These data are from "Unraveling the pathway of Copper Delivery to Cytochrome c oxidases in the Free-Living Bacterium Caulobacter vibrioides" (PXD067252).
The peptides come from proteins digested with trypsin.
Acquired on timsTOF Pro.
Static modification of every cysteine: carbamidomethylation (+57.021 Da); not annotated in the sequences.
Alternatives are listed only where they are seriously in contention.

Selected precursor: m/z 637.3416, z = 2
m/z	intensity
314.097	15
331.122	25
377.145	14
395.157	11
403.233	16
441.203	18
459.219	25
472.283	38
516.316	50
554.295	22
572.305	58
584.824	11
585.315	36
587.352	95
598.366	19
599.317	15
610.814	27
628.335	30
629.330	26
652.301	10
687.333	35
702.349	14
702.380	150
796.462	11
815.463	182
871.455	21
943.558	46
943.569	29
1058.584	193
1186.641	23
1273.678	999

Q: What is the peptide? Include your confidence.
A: SQDKLDAIVER (confidence 99%)

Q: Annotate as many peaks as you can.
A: 314.097 b3-NH3; 331.122 b3; 403.233 y3; 459.219 b4; 472.283 y8^2; 516.316 y4; 554.295 b5-H2O; 572.305 b5; 584.824 y10-H2O^2; 585.315 y10-NH3^2; 587.352 y5; 628.335 parent-H2O^2; 687.333 b6; 702.380 y6; 815.463 y7; 871.455 b8; 943.558 y8; 1058.584 y9; 1186.641 y10; 1273.678 parent

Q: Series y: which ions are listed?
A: y3, y4, y5, y6, y7, y8, y9 and y10.

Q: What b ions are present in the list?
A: b3, b4, b5, b6 and b8.

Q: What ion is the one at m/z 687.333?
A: m/z 687.333, ion b6, the first 6 residues (SQDKLD), charge 1+.